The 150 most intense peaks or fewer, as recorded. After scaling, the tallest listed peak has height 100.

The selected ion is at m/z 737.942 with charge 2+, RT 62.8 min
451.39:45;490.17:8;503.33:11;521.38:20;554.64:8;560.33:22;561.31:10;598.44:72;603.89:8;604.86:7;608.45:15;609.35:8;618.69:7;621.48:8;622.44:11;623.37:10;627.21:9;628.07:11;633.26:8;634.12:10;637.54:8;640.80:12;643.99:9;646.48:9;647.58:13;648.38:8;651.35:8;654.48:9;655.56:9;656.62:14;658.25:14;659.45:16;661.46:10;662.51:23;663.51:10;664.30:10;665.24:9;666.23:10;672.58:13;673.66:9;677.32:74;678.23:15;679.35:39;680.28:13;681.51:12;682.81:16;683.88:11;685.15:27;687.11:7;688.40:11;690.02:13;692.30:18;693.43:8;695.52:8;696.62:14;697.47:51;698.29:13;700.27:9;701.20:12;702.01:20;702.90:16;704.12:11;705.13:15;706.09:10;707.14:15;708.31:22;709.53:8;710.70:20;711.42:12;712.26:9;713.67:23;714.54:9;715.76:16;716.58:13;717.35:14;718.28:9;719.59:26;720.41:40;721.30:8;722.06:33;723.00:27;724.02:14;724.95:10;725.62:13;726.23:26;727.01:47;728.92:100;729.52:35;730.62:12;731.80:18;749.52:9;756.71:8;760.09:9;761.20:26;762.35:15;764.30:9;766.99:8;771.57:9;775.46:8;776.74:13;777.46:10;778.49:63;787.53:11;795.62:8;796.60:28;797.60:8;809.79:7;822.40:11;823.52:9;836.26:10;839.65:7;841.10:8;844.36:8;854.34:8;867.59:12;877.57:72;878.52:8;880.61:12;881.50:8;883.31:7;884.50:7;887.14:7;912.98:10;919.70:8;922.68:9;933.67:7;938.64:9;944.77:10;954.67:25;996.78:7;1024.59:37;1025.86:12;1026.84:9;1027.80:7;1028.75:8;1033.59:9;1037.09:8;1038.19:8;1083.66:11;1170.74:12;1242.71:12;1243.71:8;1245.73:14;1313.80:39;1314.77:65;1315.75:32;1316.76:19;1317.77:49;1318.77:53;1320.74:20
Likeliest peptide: (tmtpro)-SESAVVFK(tmtpro)
Probability correct: 99%
Intensity explained: 26%
Backbone bonds with an ion: 7 of 7
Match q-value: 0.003
Order not fixed by the main ion series: none
What each peak is: y(1)+ at 451.39; b(2)-H2O+ at 503.33; b(2)+ at 521.38; y(2)+ at 598.44; b(3)+ at 608.45; b(3)+ 13C at 609.35; b(4)+ at 679.35; b(4)+ 13C at 680.28; y(3)+ at 697.47; y(3)+ 13C at 698.29; prec-H2O++ at 728.92; b(5)+ at 778.49; y(4)+ at 796.60; y(4)+ 13C at 797.60; y(5)+ at 867.59; b(6)+ at 877.57; b(6)+ 13C at 878.52; y(6)+ at 954.67; b(7)+ at 1024.59; y(7)+ at 1083.66

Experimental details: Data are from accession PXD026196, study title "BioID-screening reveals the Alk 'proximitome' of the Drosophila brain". Source species: Drosophila melanogaster. Experimental condition: material: larval brain; extract: streptavidin pull-down of biotinylated proteins. Enzyme used for proteolysis: trypsin. Mass spectrometer: Orbitrap Fusion Lumos. Fragmentation method: CID. Fragment tolerance: 0.5 m/z.